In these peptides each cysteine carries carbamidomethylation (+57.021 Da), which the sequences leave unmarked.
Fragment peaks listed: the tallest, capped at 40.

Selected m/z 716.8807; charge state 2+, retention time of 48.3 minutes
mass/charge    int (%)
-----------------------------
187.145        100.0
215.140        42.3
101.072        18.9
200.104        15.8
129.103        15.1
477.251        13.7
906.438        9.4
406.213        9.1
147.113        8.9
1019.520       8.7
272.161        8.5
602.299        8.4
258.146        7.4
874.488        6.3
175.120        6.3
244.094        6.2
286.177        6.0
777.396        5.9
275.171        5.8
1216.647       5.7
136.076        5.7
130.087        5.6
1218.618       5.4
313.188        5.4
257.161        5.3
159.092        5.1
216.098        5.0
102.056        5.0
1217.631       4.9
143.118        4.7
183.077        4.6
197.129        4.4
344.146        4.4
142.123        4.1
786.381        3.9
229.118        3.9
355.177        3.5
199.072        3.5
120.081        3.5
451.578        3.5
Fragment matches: y1 = 147.113 | y2 = 275.171 | y3 = 406.213 | y4 = 477.251 | y7 = 777.396 | y8 = 906.438 | y9 = 1019.520 | y11 = 1218.618 | b2 = 215.140 | b3 = 286.177 | y1-H2O = 129.103 | y1-NH3 = 130.087 | y2-H2O = 257.161 | y2-NH3 = 258.146 | b2-H2O = 197.129 | a2 = 187.145 | internal AQ = 200.104 | internal EN-CO = 216.098 | internal EN = 244.094 | internal LAQ = 313.188 | imm Q = 101.072 | imm E = 102.056
Ranked matches:
#1 TLAQLENSVAMQK (high)
Monoisotopic mass: 1431.7392 Da | Precursor mass error: +5.4 ppm | Matched intensity: 77% | Bonds covered: 9 of 12 | Measured neutral mass: 1431.747 Da | Residues whose order the peaks leave open: T1-L2, N7-V9

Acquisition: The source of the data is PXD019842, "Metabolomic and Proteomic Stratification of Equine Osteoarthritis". Sample organism: Equus caballus. Experimental condition: material: synovial fluid; extract: ProteoMiner depleted. Digestion: trypsin. Mass spectrometer used: Q Exactive.